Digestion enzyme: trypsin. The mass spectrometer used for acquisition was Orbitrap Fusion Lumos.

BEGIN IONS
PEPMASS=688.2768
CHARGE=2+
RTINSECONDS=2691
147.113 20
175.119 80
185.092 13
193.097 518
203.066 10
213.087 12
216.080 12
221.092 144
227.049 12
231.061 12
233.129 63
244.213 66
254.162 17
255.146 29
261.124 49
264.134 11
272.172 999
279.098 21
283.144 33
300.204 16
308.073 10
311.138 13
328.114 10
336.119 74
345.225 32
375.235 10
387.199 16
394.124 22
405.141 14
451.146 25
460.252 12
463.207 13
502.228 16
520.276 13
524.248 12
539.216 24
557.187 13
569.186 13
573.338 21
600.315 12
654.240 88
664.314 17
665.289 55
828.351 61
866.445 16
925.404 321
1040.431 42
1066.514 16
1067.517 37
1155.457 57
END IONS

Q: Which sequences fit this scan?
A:
1. GYDDPYYDDPR | confident

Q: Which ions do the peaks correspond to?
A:
ion	m/z
y1 +R	175.119
y2 +P	272.172
y3 +D	387.199
y4 +D	502.228
y5 +Y	665.289
y6 +Y	828.351
y7 +P	925.404
y7^2+	463.207
y8 +D	1040.431
y9 +D	1155.457
b2 +GY	221.092
b3 +D	336.119
b4 +D	451.146
y2-H2O	254.162
y2-NH3	255.146
a2	193.097
internal-DP-CO	185.092
internal-DD-CO	203.066
internal-DP	213.087
internal-DD	231.061
internal-PY-CO	233.129
internal-PY	261.124
internal-YD	279.098
internal-DDP	328.114
internal-YDD	394.124
internal-DPYY	539.216
internal-YYDD	557.187
internal-PYYDD	654.240

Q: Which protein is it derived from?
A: Uncharacterized protein (EHI_178820, C4LUU6), residues 259 to 269 (other genes whose proteins hold it: 1).

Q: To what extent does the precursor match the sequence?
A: Computed m/z 688.2755, giving +1.9 ppm error.

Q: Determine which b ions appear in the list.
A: b2, b3 and b4.